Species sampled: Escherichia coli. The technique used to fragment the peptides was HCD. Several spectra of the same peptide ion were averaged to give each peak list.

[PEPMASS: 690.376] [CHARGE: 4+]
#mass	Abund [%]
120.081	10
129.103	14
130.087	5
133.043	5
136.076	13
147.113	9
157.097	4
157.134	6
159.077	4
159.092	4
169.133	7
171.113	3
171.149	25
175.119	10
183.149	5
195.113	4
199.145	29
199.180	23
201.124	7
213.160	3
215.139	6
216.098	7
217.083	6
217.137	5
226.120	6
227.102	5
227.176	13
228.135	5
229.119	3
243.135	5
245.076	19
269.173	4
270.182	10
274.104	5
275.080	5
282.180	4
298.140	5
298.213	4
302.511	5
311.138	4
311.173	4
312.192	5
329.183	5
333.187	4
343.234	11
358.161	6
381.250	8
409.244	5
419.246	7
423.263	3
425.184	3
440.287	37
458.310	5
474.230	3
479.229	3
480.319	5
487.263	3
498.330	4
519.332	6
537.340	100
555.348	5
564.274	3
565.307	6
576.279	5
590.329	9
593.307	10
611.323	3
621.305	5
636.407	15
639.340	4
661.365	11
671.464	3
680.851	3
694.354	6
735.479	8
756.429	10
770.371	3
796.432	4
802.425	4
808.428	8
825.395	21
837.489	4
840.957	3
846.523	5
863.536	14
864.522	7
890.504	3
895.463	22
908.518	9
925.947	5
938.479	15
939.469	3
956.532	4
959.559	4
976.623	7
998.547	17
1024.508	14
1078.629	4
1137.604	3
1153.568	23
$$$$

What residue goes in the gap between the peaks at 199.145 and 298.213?
The spacing comes out at 99.068. That corresponds to valine (V), residue mass 99.068.

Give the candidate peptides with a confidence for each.
VVVSLGPQGALGVDSENC(cam)IQVVPPPVK - 0.99

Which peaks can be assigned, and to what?
y1-18 129.103 | y1-17 130.087 | C(cam) immonium 133.043 | y1 147.113 | a2 171.149 | b2 199.145 | y5^2 269.173 | internal-LGV 270.182 | b3 298.213 | y3 343.234 | y4-17 423.263 | y4 440.287 | b5-18 480.319 | b5 498.330 | y5 537.340 | b6 555.348 | y6 636.407 | y7 735.479 | b9 837.489 | y8 863.536 | b10-18 890.504 | b10 908.518 | y9 976.623 | b12 1078.629